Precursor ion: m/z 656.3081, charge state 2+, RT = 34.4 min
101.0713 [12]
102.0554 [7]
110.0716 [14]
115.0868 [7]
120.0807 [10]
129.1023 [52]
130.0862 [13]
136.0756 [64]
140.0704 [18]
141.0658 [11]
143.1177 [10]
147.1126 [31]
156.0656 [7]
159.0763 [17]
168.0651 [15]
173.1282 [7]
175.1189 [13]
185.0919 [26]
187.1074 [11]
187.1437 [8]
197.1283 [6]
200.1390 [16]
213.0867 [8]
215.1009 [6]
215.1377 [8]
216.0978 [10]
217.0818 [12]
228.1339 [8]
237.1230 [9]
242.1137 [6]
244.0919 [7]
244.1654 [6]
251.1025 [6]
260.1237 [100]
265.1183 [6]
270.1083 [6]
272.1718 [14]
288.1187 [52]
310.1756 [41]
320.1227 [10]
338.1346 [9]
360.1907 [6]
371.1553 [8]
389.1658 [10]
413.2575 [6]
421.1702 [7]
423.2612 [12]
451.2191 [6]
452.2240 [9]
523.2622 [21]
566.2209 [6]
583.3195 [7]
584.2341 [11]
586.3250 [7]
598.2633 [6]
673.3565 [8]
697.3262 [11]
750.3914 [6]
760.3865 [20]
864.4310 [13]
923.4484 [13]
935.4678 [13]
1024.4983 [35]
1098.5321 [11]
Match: (cam)-TETYSSYIYK
Estimated probability: 80%
Alternatives: TE(cam)TYSSYIYK [5%]; something unlisted [15%]
The site of the modification is ambiguous.
Protein match: Histone H2B (PTTT1_LOCUS53514, A0A8J9X8R4) | Taxon: Phaeodactylum tricornutum
Identified fragments for the first candidate: 102.0554: imm E; 129.1023: y1-18; 130.0862: y1-17; 136.0756: imm Y; 147.1126: y1; 159.0763: b1; 237.1230: TY-28 internal; 251.1025: YS internal; 260.1237: a2; 265.1183: TY internal; 270.1083: b2-18; 288.1187: b2; 310.1756: y2; 320.1227: YSS-18 internal; 338.1346: YSS internal; 371.1553: b3-18; 389.1658: b3; 423.2612: y3; 451.2191: SSYI internal; 586.3250: y4; 673.3565: y5; 760.3865: y6; 923.4484: y7; 1024.4983: y8

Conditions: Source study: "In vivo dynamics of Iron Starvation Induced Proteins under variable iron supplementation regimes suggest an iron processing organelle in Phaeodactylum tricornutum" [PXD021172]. The sample originates from Phaeodactylum tricornutum. Experimental condition: material: cells. Enzymatic digestion was performed using trypsin. The measurements were made on Q Exactive Plus.